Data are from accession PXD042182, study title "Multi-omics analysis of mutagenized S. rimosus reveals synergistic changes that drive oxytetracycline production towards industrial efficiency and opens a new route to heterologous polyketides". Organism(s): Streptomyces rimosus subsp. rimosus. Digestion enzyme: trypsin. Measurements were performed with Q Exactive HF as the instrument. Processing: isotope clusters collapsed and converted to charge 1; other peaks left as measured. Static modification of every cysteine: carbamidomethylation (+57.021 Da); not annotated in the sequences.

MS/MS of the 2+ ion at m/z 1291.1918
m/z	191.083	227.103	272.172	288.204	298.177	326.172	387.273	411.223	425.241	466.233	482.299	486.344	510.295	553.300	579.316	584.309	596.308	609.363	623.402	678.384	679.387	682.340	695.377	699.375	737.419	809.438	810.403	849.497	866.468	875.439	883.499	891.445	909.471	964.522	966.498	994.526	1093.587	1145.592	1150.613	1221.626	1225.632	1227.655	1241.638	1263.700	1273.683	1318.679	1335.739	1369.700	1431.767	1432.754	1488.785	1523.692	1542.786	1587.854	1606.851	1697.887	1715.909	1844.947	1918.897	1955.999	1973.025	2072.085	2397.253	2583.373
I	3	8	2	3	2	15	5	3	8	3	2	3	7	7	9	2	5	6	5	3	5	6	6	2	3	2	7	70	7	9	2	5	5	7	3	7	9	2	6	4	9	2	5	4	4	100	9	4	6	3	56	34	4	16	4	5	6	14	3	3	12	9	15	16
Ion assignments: {"1318.679": "y12", "849.497": "y7", "1587.854": "y15", "2397.253": "y22", "326.172": "int. PEV", "1844.947": "y17", "1973.025": "y18", "2072.085": "y19", "1225.632": "y23-H2O 2+", "1093.587": "b10", "425.241": "int. PEVV", "227.103": "int. PE", "553.300": "int. PEVVQ", "510.295": "b5", "994.526": "b9", "866.468": "b8", "964.522": "y8", "1715.909": "y16", "1150.613": "b11", "609.363": "b6", "1431.767": "y13", "682.340": "int. PEVVQE", "623.402": "y5", "387.273": "y3", "1697.887": "y16-H2O", "1263.700": "b12", "1221.626": "y11", "288.204": "y2", "1955.999": "y18-NH3", "737.419": "b7", "411.223": "b4", "486.344": "y4", "482.299": "a5"}
Best candidate: LAPEVVQEQVGLPGAEDPEHVVLR (confidence 0.90)
Formula: C114H185N31O37 | Intensity explained: 64% | Cleavages seen: 17 of 23 | Protein: Ribosomal RNA small subunit methyltransferase C (rsmC, A0ABY3Z1P8) | Protein positions: 422-445 | Order not fixed by the main ion series: L1-A2, P3-E4, G14-E16, P18-E19, L23-R24